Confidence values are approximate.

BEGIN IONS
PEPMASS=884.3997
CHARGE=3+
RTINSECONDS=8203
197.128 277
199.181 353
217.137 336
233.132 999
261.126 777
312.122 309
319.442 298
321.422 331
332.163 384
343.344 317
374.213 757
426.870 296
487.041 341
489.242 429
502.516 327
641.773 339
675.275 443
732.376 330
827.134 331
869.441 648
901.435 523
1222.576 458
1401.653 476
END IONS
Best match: M(ox)LAGVFEGIGNEM(ox)PSHLSMEDQAR
ID confidence: 35%
Alternative assignments: M(ox)LAGVFEGIGNEMPSHLSM(ox)EDQAR [25%]
Marked peaks for the leading candidate: y3 (374.21); y4 (489.24); b2 (261.13); b3 (332.16); b2-CH4SO (197.13); a2 (233.13)

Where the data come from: The sample was sourced from Chlorobaculum tepidum TLS. The sample: material: whole cell lysate; time: 40 hours post incubation. The digestion used trypsin. Fragmented using HCD.